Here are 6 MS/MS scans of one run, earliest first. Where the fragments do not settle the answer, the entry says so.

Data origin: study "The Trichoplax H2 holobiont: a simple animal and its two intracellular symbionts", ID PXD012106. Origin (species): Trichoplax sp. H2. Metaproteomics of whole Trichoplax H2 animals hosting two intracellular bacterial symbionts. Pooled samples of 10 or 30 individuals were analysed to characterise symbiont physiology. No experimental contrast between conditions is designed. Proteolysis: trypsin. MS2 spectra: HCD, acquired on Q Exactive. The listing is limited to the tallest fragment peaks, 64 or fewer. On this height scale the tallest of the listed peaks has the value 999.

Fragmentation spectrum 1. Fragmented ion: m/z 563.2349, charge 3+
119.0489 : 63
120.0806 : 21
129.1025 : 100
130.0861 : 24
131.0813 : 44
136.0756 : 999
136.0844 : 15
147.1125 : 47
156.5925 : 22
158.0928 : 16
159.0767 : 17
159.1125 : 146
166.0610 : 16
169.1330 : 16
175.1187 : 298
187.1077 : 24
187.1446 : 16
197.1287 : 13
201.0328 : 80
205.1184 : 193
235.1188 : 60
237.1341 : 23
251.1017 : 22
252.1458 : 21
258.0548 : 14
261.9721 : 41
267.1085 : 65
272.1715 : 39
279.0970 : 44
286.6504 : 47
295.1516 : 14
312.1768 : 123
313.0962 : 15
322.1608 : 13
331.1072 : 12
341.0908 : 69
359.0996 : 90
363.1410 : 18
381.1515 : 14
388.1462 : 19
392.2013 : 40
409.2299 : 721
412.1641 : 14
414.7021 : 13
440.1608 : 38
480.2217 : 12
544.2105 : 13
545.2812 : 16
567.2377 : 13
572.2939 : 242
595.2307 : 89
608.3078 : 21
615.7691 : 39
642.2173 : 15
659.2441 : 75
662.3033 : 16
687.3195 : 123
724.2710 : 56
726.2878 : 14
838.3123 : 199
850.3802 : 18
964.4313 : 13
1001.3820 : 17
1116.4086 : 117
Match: C[+39.9949]GGTVHENYDYPHR [leaning, 75%]; or something unlisted [doubtful, 25%]
Peak identities:
119.0489 : 63 "n/a"
120.0806 : 21 "n/a"
129.1025 : 100 "n/a"
130.0861 : 24 "n/a"
131.0813 : 44 "internal GT-CO"
136.0756 : 999 "imm Y"
136.0844 : 15 "n/a"
147.1125 : 47 "n/a"
156.5925 : 22 "y2^2"
158.0928 : 16 "y1-NH3"
159.0767 : 17 "internal GT"
159.1125 : 146 "n/a"
166.0610 : 16 "n/a"
169.1330 : 16 "n/a"
175.1187 : 298 "y1"
187.1077 : 24 "n/a"
187.1446 : 16 "n/a"
197.1287 : 13 "n/a"
201.0328 : 80 "b2"
205.1184 : 193 "y3^2"
235.1188 : 60 "internal PH"
237.1341 : 23 "internal VH"
251.1017 : 22 "internal YD-CO"
252.1458 : 21 "n/a"
258.0548 : 14 "b3"
261.9721 : 41 "n/a"
267.1085 : 65 "internal HE"
272.1715 : 39 "n/a"
279.0970 : 44 "internal YD"
286.6504 : 47 "y4^2"
295.1516 : 14 "y2-NH3"
312.1768 : 123 "y2"
313.0962 : 15 "n/a"
322.1608 : 13 "n/a"
331.1072 : 12 "a4"
341.0908 : 69 "b4-H2O"
359.0996 : 90 "b4"
363.1410 : 18 "internal HEN-H2O"
381.1515 : 14 "internal HEN"
388.1462 : 19 "n/a"
392.2013 : 40 "y3-NH3"
409.2299 : 721 "y3"
412.1641 : 14 "n/a"
414.7021 : 13 "n/a"
440.1608 : 38 "b5-H2O"
480.2217 : 12 "internal VHEN"
544.2105 : 13 "internal HENY"
545.2812 : 16 "n/a"
567.2377 : 13 "a6"
572.2939 : 242 "y4"
595.2307 : 89 "b6"
608.3078 : 21 "n/a"
615.7691 : 39 "y9^2"
642.2173 : 15 "n/a"
659.2441 : 75 "n/a"
662.3033 : 16 "n/a"
687.3195 : 123 "y5"
724.2710 : 56 "b7"
726.2878 : 14 "n/a"
838.3123 : 199 "b8"
850.3802 : 18 "y6"
964.4313 : 13 "y7"
1001.3820 : 17 "b9"
1116.4086 : 117 "b10"

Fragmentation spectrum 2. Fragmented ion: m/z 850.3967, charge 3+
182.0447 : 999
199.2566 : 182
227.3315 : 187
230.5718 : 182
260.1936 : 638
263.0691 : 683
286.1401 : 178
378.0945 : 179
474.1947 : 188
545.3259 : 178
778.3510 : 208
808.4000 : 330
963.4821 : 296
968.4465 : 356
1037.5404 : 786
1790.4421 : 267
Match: DM[+15.9949]DSGTADVIQSQFPHLWEDIK selected as M+1 [tentative, 60%]; or something unlisted [tentative, 40%]
Peak identities:
182.0447 : 999 "n/a"
199.2566 : 182 "n/a"
227.3315 : 187 "n/a"
230.5718 : 182 "n/a"
260.1936 : 638 "y2"
263.0691 : 683 "b2"
286.1401 : 178 "internal ADV"
378.0945 : 179 "b3"
474.1947 : 188 "n/a"
545.3259 : 178 "n/a"
778.3510 : 208 "internal PHLWED"
808.4000 : 330 "n/a"
963.4821 : 296 "y16^2"
968.4465 : 356 "n/a"
1037.5404 : 786 "y8"
1790.4421 : 267 "n/a"

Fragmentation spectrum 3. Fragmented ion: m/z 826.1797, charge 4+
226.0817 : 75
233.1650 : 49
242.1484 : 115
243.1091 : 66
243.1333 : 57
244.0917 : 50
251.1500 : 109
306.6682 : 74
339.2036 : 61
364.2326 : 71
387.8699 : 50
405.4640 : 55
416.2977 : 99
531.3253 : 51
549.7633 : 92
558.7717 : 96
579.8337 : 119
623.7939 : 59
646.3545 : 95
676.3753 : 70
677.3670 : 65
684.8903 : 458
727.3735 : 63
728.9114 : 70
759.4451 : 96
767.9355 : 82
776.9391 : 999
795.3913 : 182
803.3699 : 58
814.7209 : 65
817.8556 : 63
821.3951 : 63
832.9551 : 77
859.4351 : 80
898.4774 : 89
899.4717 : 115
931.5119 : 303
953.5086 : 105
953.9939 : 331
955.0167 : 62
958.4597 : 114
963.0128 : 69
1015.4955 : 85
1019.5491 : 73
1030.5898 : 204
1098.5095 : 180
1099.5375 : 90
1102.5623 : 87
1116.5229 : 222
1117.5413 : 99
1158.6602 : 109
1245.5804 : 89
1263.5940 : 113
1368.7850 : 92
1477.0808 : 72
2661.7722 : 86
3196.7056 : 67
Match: LHLQSTDYGTFLQNEPSPLQVATIDDKLR selected as M+2 [fairly confident, 85%]; or LHLQSTDYGTFLQ[+0.9840]NEPSPLQVATIDDKLR selected as M+1 [doubtful, 10%]
Calculated monoisotopic mass: 3298.6834 Da
Peak identities (best match):
226.0817 : 75 "internal NE-H2O"
233.1650 : 49 "n/a"
242.1484 : 115 "internal LQ"
243.1091 : 66 "internal QN"
243.1333 : 57 "n/a"
244.0917 : 50 "internal NE"
251.1500 : 109 "b2"
306.6682 : 74 "n/a"
339.2036 : 61 "internal PLQ"
364.2326 : 71 "b3"
387.8699 : 50 "n/a"
405.4640 : 55 "n/a"
416.2977 : 99 "y3"
531.3253 : 51 "y4"
549.7633 : 92 "b10-H2O^2"
558.7717 : 96 "b10^2"
579.8337 : 119 "y10^2"
623.7939 : 59 "b11-NH3^2"
646.3545 : 95 "y5"
676.3753 : 70 "y12-NH3^2"
677.3670 : 65 "n/a"
684.8903 : 458 "y12^2"
727.3735 : 63 "n/a"
728.9114 : 70 "n/a"
759.4451 : 96 "y6"
767.9355 : 82 "y14-H2O^2"
776.9391 : 999 "y14^2"
795.3913 : 182 "b7"
803.3699 : 58 "n/a"
814.7209 : 65 "n/a"
817.8556 : 63 "n/a"
821.3951 : 63 "n/a"
832.9551 : 77 "y15-NH3^2"
859.4351 : 80 "n/a"
898.4774 : 89 "y16^2"
899.4717 : 115 "n/a"
931.5119 : 303 "y8"
953.5086 : 105 "y17-H2O^2"
953.9939 : 331 "y17-NH3^2"
955.0167 : 62 "n/a"
958.4597 : 114 "b8"
963.0128 : 69 "n/a"
1015.4955 : 85 "b9"
1019.5491 : 73 "n/a"
1030.5898 : 204 "y9"
1098.5095 : 180 "b10-H2O"
1099.5375 : 90 "n/a"
1102.5623 : 87 "n/a"
1116.5229 : 222 "b10"
1117.5413 : 99 "n/a"
1158.6602 : 109 "y10"
1245.5804 : 89 "b11-H2O"
1263.5940 : 113 "b11"
1368.7850 : 92 "y12"
1477.0808 : 72 "n/a"
2661.7722 : 86 "n/a"
3196.7056 : 67 "n/a"

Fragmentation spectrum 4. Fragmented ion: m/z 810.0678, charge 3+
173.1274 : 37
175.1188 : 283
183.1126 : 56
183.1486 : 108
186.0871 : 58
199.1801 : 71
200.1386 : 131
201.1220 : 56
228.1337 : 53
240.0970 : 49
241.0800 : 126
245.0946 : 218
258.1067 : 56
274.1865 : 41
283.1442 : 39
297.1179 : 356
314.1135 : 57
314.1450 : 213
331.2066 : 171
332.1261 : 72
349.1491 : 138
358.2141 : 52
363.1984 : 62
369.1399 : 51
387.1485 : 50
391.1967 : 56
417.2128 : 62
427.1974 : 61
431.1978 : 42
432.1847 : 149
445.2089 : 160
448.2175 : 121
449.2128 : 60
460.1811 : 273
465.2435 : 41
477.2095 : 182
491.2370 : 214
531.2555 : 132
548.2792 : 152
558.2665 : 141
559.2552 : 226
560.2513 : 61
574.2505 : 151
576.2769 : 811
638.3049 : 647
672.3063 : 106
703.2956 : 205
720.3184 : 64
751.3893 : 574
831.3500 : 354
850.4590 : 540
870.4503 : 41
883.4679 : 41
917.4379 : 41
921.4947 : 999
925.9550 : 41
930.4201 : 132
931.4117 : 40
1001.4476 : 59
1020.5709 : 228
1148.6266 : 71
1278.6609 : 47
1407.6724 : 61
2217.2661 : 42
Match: QGQYVPM[+15.9949]SIEEQVAVIFC[+57.0215]GVR selected as M+2 [confident, 98%]
Calculated monoisotopic mass: 2425.1770 Da
Peak identities:
173.1274 : 37 "internal SI-CO"
175.1188 : 283 "y1"
183.1126 : 56 "internal SI-H2O"
183.1486 : 108 "n/a"
186.0871 : 58 "b2"
199.1801 : 71 "n/a"
200.1386 : 131 "internal QV-CO"
201.1220 : 56 "internal SI"
228.1337 : 53 "internal QV"
240.0970 : 49 "internal EQ-H2O"
241.0800 : 126 "n/a"
245.0946 : 218 "internal PM[+15.9949]"
258.1067 : 56 "internal EQ"
274.1865 : 41 "y2"
283.1442 : 39 "n/a"
297.1179 : 356 "b3-NH3"
314.1135 : 57 "internal PM[+15.9949]S-H2O"
314.1450 : 213 "b3"
331.2066 : 171 "y3"
332.1261 : 72 "internal PM[+15.9949]S"
349.1491 : 138 "internal GQY"
358.2141 : 52 "n/a"
363.1984 : 62 "n/a"
369.1399 : 51 "internal EEQ-H2O"
387.1485 : 50 "internal EEQ"
391.1967 : 56 "internal QYV"
417.2128 : 62 "n/a"
427.1974 : 61 "n/a"
431.1978 : 42 "internal VPM[+15.9949]S"
432.1847 : 149 "n/a"
445.2089 : 160 "internal PM[+15.9949]SI"
448.2175 : 121 "internal GQYV"
449.2128 : 60 "a4"
460.1811 : 273 "b4-NH3"
465.2435 : 41 "n/a"
477.2095 : 182 "b4"
491.2370 : 214 "y4"
531.2555 : 132 "n/a"
548.2792 : 152 "a5"
558.2665 : 141 "b5-H2O"
559.2552 : 226 "b5-NH3"
560.2513 : 61 "n/a"
574.2505 : 151 "internal PM[+15.9949]SIE"
576.2769 : 811 "b5"
638.3049 : 647 "y5"
672.3063 : 106 "n/a"
703.2956 : 205 "internal PM[+15.9949]SIEE"
720.3184 : 64 "n/a"
751.3893 : 574 "y6"
831.3500 : 354 "n/a"
850.4590 : 540 "y7"
870.4503 : 41 "n/a"
883.4679 : 41 "n/a"
917.4379 : 41 "y16-NH3^2"
921.4947 : 999 "y8"
925.9550 : 41 "y16^2"
930.4201 : 132 "n/a"
931.4117 : 40 "n/a"
1001.4476 : 59 "n/a"
1020.5709 : 228 "y9"
1148.6266 : 71 "y10"
1278.6609 : 47 "n/a"
1407.6724 : 61 "n/a"
2217.2661 : 42 "n/a"

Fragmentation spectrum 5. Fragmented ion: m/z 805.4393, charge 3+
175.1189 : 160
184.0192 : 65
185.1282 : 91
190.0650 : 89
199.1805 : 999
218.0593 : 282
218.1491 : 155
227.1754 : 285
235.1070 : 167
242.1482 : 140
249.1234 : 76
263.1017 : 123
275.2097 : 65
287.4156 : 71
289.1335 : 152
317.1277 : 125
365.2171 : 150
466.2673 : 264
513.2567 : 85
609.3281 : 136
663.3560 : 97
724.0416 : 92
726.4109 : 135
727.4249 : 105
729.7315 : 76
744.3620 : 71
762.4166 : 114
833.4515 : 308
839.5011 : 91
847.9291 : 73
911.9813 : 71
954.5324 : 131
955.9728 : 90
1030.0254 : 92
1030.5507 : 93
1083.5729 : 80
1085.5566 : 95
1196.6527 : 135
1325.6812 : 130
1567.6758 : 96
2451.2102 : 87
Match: LLQSQDKFKELEDLFLTFAK selected as M+1 [confident, 99%]
Calculated monoisotopic mass: 2412.2941 Da
Peak identities:
175.1189 : 160 "n/a"
184.0192 : 65 "n/a"
185.1282 : 91 "n/a"
190.0650 : 89 "n/a"
199.1805 : 999 "a2"
218.0593 : 282 "n/a"
218.1491 : 155 "y2"
227.1754 : 285 "b2"
235.1070 : 167 "n/a"
242.1482 : 140 "internal LQ"
249.1234 : 76 "internal TF"
263.1017 : 123 "n/a"
275.2097 : 65 "n/a"
287.4156 : 71 "n/a"
289.1335 : 152 "n/a"
317.1277 : 125 "n/a"
365.2171 : 150 "y3"
466.2673 : 264 "y4"
513.2567 : 85 "n/a"
609.3281 : 136 "b10^2"
663.3560 : 97 "y11^2"
724.0416 : 92 "n/a"
726.4109 : 135 "y6"
727.4249 : 105 "n/a"
729.7315 : 76 "n/a"
744.3620 : 71 "n/a"
762.4166 : 114 "n/a"
833.4515 : 308 "n/a"
839.5011 : 91 "y7"
847.9291 : 73 "n/a"
911.9813 : 71 "n/a"
954.5324 : 131 "y8"
955.9728 : 90 "n/a"
1030.0254 : 92 "y17^2"
1030.5507 : 93 "n/a"
1083.5729 : 80 "y9"
1085.5566 : 95 "y18-NH3^2"
1196.6527 : 135 "y10"
1325.6812 : 130 "y11"
1567.6758 : 96 "n/a"
2451.2102 : 87 "n/a"

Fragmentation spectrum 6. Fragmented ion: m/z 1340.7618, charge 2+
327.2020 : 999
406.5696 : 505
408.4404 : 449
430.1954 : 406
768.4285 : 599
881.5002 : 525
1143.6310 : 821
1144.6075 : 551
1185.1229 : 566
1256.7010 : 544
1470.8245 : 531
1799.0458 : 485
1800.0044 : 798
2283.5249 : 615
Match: IVNIVDNISQLTILEVADLNELLK selected as M+1 [leaning, 75%]; or IVNIVDNISQ[+0.9840]LTILEVADLNELLK [doubtful, 10%]
Peak identities (best match):
327.2020 : 999 "b3"
406.5696 : 505 "n/a"
408.4404 : 449 "n/a"
430.1954 : 406 "internal DNIS"
768.4285 : 599 "b7"
881.5002 : 525 "b8"
1143.6310 : 821 "y10"
1144.6075 : 551 "n/a"
1185.1229 : 566 "n/a"
1256.7010 : 544 "y11"
1470.8245 : 531 "y13"
1799.0458 : 485 "y16"
1800.0044 : 798 "n/a"
2283.5249 : 615 "n/a"